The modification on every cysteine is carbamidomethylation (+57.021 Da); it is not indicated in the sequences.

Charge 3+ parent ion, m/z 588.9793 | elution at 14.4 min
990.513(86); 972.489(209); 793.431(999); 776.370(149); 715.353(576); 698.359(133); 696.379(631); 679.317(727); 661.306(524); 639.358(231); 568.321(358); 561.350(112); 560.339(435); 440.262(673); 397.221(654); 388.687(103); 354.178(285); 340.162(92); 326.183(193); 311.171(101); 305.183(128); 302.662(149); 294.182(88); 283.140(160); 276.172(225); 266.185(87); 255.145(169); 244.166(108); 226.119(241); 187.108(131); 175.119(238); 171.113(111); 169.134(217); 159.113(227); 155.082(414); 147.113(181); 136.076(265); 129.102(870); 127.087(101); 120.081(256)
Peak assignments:
  175.119 y1
  440.262 y4
  568.321 y6
  639.358 y7
  696.379 y8
  793.431 y9
  397.221 y9^2
  283.140 b4
  340.162 b5
  679.317 b10
  776.370 b11
  972.489 b13
  255.145 y2-NH3
  326.183 y3-NH3
  661.306 b10-H2O
  127.087 GP-CO internal
  155.082 GP internal
  226.119 GAP internal
  294.182 PPV internal
  354.178 PGAGA internal
First choice: AGGPGGPGGAPPVPGAGAPAPR [highly likely]
Modifications: none
Error: +5.3 ppm
Explained intensity: 61%
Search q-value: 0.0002
Protein match: 40S ribosomal protein S26 (LOC100834999, I1GLN7)
Taxon: Brachypodium distachyon
Neutral mass: 1763.916 Da

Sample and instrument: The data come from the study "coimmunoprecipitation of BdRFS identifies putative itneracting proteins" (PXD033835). The sample material stems from Brachypodium distachyon. Conditions of this sample: material: leaf; health: healthy; extract: co-immunoprecipitation eluate, in-gel trypsin digest. The enzyme used for digestion was trypsin. These are HCD spectra acquired on Q Exactive HF.